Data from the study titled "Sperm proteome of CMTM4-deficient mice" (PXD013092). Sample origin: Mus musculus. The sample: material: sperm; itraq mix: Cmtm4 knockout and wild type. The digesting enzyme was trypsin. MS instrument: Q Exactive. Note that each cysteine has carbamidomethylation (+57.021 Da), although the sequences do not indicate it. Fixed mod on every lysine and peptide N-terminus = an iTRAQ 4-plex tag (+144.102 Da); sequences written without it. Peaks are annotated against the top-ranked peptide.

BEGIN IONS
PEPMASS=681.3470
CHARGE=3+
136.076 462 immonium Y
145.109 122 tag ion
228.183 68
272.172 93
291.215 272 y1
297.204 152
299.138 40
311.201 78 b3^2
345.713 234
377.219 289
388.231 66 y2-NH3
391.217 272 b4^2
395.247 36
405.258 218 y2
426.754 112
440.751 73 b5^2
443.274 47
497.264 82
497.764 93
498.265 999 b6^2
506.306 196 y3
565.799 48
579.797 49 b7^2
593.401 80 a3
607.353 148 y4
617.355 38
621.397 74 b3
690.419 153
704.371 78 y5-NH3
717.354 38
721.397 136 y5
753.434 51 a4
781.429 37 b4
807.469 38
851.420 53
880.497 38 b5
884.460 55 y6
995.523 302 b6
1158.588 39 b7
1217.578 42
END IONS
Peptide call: KGFCVDYYNTTNK
Assignment confidence: very strong, 99%
Modifications: only the fixed ones
Chemical formula: C83[13C]9H140N21[15N]3O26S
From protein: A-kinase anchor protein 3 (Akap3, O88987)
Location: 80-92
Organism: Mus musculus
Neutral mass: 2041.019 Da
Order not fixed by the main ion series: K1-F3